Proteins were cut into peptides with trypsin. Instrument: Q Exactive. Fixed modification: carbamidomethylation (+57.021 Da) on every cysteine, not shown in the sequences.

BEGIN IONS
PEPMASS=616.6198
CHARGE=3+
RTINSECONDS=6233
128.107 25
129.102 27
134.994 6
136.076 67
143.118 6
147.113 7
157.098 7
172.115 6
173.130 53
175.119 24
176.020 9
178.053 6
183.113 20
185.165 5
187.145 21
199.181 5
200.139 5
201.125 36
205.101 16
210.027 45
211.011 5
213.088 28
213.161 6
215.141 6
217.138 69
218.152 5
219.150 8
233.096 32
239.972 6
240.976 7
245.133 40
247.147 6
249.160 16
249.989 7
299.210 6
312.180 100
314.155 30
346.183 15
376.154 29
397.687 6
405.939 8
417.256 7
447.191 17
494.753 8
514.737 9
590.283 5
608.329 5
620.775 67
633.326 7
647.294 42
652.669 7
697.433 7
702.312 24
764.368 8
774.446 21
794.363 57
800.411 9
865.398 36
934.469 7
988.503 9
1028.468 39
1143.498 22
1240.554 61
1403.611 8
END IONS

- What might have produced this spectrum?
  VTMIYPDYAFGYDHR - 0.99

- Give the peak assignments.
  175.119 = y1 | 312.180 = y2 | 647.294 = y5 | 794.363 = y6 | 397.687 = y6(2+) | 865.398 = y7 | 1028.468 = y8 | 514.737 = y8(2+) | 1143.498 = y9 | 1240.554 = y10 | 620.775 = y10(2+) | 1403.611 = y11 | 702.312 = y11(2+) | 201.125 = b2 | 205.101 = y3-18(2+) | 183.113 = b2-18 | 314.155 = b3-18 | 173.130 = a2 | 213.088 = internal PD | 217.138 = internal MI-28 | 233.096 = internal TM | 245.133 = internal MI | 346.183 = internal TMI | 376.154 = internal YPD | 447.191 = internal PDYA | 136.076 = immonium Y

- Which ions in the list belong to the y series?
  y1, y2, y5, y6, y7, y8, y9, y10 and y11.

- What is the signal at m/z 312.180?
  The signal at m/z 312.180 is annotated y2: the last 2 residues (HR), charge 1+.

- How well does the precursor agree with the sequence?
  m/z calculated: 616.6189. Resulting error: +1.5 ppm.